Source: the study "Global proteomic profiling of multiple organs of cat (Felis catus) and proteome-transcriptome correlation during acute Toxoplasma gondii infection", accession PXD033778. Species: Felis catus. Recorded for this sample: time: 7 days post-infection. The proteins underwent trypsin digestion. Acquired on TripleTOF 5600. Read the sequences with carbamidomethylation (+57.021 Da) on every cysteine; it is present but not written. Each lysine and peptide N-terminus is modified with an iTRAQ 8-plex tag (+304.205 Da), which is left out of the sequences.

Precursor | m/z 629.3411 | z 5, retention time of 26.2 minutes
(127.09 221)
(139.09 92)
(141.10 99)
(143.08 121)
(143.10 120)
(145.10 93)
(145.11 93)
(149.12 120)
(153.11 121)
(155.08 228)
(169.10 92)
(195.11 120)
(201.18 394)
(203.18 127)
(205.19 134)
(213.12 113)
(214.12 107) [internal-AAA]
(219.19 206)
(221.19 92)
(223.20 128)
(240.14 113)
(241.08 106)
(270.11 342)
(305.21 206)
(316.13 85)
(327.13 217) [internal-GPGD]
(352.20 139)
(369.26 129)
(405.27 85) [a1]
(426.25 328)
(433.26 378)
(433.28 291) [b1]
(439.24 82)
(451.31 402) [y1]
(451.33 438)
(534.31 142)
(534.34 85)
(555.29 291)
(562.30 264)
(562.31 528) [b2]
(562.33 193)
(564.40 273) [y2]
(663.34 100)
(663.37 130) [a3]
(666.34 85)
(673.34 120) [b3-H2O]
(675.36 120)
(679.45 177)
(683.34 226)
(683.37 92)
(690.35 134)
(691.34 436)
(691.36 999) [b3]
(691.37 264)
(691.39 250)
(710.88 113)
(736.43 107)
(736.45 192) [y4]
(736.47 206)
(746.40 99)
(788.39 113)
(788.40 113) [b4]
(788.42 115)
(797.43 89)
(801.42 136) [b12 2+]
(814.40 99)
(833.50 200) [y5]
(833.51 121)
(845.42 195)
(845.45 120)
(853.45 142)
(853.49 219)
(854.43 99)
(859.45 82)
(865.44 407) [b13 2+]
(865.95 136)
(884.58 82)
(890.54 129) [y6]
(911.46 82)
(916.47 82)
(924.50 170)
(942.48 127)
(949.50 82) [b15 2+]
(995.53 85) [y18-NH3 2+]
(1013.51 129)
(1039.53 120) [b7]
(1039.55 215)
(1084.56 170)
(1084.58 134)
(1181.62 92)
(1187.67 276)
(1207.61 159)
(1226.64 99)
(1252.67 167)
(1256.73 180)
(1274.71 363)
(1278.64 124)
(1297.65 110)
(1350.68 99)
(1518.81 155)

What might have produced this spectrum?
QEEPPPGPPRPDQPAAAAAAGPGDLK (confidence 0.99)

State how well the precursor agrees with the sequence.
Expected m/z 629.3406; deviation +0.7 ppm.

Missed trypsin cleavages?
No, none.

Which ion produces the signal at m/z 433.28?
The peak at m/z 433.28 is b1: the first residue (Q), charge 1+.